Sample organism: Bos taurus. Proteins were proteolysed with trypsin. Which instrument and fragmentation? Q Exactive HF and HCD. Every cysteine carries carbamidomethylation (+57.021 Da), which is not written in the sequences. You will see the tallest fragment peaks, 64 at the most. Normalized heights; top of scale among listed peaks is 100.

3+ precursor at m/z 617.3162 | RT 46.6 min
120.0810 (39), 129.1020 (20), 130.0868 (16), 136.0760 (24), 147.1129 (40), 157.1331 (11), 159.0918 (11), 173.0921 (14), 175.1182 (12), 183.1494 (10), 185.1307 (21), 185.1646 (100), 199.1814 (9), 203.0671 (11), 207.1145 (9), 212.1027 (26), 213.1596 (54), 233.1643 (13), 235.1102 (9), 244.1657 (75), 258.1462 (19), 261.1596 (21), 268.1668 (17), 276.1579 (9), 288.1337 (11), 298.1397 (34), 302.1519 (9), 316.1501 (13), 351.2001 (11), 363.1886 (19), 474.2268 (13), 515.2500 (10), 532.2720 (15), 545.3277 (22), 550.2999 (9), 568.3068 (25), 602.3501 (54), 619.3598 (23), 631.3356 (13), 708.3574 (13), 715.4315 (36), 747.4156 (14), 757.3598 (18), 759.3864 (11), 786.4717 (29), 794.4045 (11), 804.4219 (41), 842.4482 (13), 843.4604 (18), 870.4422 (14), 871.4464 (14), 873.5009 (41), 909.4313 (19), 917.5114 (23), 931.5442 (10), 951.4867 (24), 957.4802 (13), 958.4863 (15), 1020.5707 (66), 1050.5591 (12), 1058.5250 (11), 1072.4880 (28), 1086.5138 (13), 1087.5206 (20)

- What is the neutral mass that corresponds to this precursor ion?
  The expression (m/z − 1.00728) × 3 evaluates to 1848.927 Da.

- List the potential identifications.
  * ATIAPNPLYDYVQEQK | very strong

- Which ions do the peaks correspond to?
  147.1129: y1; 1072.4880: y8; 568.3068: b6; 136.0760: Imm-Y; 129.1020: y1-H2O; 258.1462: y2-NH3; 909.4313: y7; 268.1668: b3-H2O; 130.0868: y1-NH3; 532.2720: y4; 173.0921: b2; 631.3356: y5; 794.4045: y6; 515.2500: y4-NH3; 550.2999: b6-H2O
Probable second peptide in the scan: DSLLGEPGLGFK [z=2] - 203.0671: b2; 316.1501: b3; 351.2001: y3; 804.4219: y8; 917.5114: y9